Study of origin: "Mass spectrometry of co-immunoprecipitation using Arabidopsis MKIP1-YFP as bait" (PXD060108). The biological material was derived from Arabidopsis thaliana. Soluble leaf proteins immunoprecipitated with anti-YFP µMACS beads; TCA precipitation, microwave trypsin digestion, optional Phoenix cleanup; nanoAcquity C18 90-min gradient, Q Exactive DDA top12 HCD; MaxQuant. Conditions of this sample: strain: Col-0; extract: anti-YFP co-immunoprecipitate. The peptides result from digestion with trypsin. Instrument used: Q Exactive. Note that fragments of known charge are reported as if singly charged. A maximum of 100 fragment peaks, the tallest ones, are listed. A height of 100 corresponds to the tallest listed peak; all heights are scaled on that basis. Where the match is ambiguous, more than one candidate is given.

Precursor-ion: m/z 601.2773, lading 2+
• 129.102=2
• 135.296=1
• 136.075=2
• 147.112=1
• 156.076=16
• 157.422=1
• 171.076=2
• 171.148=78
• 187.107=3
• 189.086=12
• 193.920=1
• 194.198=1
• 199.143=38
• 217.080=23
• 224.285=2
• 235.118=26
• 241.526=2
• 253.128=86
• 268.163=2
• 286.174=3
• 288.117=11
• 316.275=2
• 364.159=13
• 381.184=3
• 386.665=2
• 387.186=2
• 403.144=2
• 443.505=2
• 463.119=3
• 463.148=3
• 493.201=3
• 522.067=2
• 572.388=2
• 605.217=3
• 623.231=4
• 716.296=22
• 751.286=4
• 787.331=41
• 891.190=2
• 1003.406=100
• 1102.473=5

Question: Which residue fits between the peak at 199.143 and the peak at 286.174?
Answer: The match is serine (S): gap 87.031, residue mass 87.032.

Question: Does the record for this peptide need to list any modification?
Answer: None to report.

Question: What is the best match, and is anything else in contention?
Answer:
- VVSEADGYQPH	0.99

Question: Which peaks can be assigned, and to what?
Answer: {"136.075": "Y immonium", "156.076": "y1", "171.148": "a2", "187.107": "int. VS", "189.086": "int. SE-CO", "199.143": "b2", "217.080": "int. SE", "235.118": "y2-H2O", "253.128": "y2", "268.163": "b3-H2O", "286.174": "b3", "288.117": "int. SEA", "364.159": "y3-NH3", "381.184": "y3", "387.186": "int. VSEA", "403.144": "int. SEAD", "493.201": "y9-H2O(2+)", "716.296": "y6", "787.331": "y7", "1003.406": "y9", "1102.473": "y10"}

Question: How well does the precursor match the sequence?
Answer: Calculated m/z: 601.2778; error: -0.9 ppm.

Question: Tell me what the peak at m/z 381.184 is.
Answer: m/z 381.184 = y3; the last 3 residues (QPH), charge 1+.